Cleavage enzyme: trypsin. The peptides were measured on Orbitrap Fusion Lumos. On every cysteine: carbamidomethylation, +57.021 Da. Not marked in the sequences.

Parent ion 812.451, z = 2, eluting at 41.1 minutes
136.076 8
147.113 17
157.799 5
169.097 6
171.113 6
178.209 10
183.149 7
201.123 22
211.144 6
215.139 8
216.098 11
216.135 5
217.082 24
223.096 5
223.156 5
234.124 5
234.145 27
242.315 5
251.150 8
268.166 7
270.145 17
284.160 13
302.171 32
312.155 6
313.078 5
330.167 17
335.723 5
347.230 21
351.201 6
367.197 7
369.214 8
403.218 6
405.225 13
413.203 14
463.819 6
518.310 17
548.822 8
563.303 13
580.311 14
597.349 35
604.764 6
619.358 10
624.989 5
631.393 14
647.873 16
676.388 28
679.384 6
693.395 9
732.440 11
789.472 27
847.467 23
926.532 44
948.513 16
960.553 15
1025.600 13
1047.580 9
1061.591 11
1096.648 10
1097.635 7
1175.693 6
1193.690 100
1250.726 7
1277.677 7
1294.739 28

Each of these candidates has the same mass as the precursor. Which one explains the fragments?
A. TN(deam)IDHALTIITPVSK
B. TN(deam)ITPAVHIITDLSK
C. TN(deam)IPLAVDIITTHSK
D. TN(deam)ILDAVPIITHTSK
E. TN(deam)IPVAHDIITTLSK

Option B, TN(deam)ITPAVHIITDLSK. Per candidate, the matched b and y ions number 6 for A, 18 for B, 6 for C, 6 for D and 8 for E.

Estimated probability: 95%
Peak assignments: 147.113 -> y1, 169.097 -> PA internal, 171.113 -> AV internal, 201.123 -> LS internal, 215.139 -> IT internal, 216.135 -> y2-H2O, 217.082 -> b2, 223.156 -> HI-CO internal, 234.145 -> y2, 251.150 -> HI internal, 268.166 -> PAV internal, 270.145 -> TPA internal, 302.171 -> a3, 312.155 -> b3-H2O, 330.167 -> b3, 347.230 -> y3, 369.214 -> TPAV internal, 405.225 -> PAVH internal, 413.203 -> b4-H2O, 518.310 -> PAVHI internal, 548.822 -> y10(2+), 563.303 -> y5, 597.349 -> y11(2+), 631.393 -> PAVHII internal, 647.873 -> y12(2+), 676.388 -> y6, 789.472 -> y7, 926.532 -> y8, 948.513 -> b9, 1025.600 -> y9, 1061.591 -> b10, 1193.690 -> y11, 1277.677 -> b12, 1294.739 -> y12